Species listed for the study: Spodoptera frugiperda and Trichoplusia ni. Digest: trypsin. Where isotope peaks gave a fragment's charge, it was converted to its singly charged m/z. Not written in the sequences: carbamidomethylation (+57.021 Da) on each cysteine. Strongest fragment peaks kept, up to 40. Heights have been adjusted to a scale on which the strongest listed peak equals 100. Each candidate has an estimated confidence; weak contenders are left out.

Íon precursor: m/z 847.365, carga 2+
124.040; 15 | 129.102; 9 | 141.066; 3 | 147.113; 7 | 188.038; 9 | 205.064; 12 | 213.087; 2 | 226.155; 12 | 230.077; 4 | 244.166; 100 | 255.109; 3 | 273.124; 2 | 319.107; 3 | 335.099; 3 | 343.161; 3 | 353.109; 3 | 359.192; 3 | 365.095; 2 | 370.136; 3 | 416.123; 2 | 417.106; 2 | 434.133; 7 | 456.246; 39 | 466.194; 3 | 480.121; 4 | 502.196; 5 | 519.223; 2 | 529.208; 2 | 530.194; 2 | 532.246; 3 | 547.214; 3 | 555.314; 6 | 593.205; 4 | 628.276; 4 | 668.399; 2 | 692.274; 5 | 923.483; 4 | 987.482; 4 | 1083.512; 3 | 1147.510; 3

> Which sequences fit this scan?
GM[Oxidation]NDLCGM[Oxidation]DLVPDPK
Posterior probability: 0.99

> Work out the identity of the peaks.
147.11 [y1+]; 244.17 [y2+]; 359.19 [y3+]; 456.25 [y4+]; 555.31 [y5+]; 668.40 [y6+]; 987.48 [y9+]; 1147.51 [y10+]; 205.06 [b2+]; 319.11 [b3+]; 434.13 [b4+]; 547.21 [b5+]; 129.10 [y1-H2O+]; 226.16 [y2-H2O+]; 923.48 [y9-CH4SO+]; 1083.51 [y10-CH4SO+]; 141.07 [b2-CH4SO+]; 255.11 [b3-CH4SO+]; 370.14 [b4-CH4SO+]; 416.12 [b4-H2O+]; 417.11 [b4-NH3+]; 529.21 [b5-H2O+]; 530.19 [b5-NH3+]; 519.22 [a5+]; 213.09 [internal-PD]; 230.08 [internal-ND]; 343.16 [internal-NDL]; 365.10 [internal-CGM[Oxidation]]; 480.12 [internal-CGM[Oxidation]D]

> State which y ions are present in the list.
y1, y2, y3, y4, y5, y6, y9 and y10.